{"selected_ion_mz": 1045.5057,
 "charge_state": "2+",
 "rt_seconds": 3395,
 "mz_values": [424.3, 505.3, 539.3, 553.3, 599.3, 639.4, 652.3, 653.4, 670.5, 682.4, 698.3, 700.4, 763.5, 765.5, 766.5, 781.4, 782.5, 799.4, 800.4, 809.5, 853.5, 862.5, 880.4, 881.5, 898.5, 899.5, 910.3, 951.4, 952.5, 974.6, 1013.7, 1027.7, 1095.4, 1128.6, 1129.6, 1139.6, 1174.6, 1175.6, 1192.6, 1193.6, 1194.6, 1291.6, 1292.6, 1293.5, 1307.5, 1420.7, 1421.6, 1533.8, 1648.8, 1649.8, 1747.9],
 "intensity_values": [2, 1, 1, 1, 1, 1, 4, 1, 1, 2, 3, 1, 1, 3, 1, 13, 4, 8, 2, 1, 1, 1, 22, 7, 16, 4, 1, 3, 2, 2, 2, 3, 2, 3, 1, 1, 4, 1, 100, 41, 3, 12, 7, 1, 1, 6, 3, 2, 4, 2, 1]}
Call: TVAAVDLEVPGSGELM(ox)GGSER
Confidence: very high, 99%
Elemental formula: C86H144N24O34S; Theoretical neutral mass: 2088.9997 Da; Observed mass: 2088.997 Da
Explained peaks: 424.3: b5-H2O; 539.3: b6-H2O; 652.3: y6; 653.4: y6 13C; 765.5: y7; 766.5: y7 13C; 781.4: b8-H2O; 782.5: b8-H2O 13C; 799.4: b8; 800.4: b8 13C; 880.4: b9-H2O; 898.5: b9; 899.5: b9 13C; 951.4: y9; 952.5: y9 13C; 1139.6: b12; 1174.6: y12-H2O; 1192.6: y12; 1193.6: y12 13C; 1291.6: y13; 1292.6: y13 13C; 1533.8: y15; 1648.8: y16; 1649.8: y16 13C

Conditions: Sample details: medium: YCFA medium. Proteins were subjected to digestion with trypsin. Fragmentation was carried out by CID. The fragment scans are low resolution (about ±0.5 m/z).